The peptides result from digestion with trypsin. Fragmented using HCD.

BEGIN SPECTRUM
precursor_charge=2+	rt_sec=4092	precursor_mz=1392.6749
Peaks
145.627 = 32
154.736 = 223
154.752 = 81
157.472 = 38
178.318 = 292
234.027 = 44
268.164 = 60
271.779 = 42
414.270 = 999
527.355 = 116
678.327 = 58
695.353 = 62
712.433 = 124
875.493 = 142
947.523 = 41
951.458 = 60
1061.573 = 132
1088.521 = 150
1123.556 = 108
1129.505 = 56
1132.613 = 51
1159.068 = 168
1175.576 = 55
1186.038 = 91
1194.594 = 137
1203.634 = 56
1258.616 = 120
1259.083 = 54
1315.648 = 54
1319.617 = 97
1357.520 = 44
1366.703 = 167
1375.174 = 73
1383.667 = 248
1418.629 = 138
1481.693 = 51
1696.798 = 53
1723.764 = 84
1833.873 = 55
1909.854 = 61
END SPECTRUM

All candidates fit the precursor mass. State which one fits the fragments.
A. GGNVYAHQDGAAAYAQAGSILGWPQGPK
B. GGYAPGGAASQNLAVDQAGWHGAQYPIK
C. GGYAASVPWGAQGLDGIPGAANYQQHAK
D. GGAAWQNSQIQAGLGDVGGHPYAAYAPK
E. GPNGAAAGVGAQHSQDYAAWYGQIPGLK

Best fit: E
Totals of matched b and y ions: 1 for A, 1 for B, 2 for C, 1 for D and 24 for E.

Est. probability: 99%
Matched peaks:
mz,ion
414.270,y4
527.355,y5
712.433,y7
875.493,y8
1061.573,y9
1132.613,y10
1203.634,y11
1366.703,y12
1833.873,y16
1123.556,y21++
1159.068,y22++
1194.594,y23++
1258.616,y25++
1315.648,y26++
695.353,b9
951.458,b12
1088.521,b13
1175.576,b14
1418.629,b16
1723.764,b19
1909.854,b20
1129.505,b23++
1186.038,b24++
1319.617,b27++
678.327,b9-NH3
1383.667,precursor-H2O++
268.164,int IPG